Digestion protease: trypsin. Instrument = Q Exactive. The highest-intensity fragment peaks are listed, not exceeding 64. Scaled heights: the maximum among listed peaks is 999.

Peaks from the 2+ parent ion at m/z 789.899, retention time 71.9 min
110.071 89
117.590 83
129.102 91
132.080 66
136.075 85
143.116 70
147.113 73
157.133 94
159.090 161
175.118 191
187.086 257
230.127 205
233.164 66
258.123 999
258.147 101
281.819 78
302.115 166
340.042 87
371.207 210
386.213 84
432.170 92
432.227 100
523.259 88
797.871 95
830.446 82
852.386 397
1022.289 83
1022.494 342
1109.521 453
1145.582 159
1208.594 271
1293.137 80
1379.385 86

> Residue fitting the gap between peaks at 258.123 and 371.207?
Gap: 113.084 | Match: leucine or isoleucine (L/I) | Residue mass: 113.084

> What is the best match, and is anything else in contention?
AWLVSGIGNSASFNR, probability 99%

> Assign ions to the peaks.
175.118 [y1], 523.259 [y4], 852.386 [y8], 1022.494 [y10], 1109.521 [y11], 1208.594 [y12], 258.123 [b2], 371.207 [b3], 230.127 [a2], 159.090 [imm W]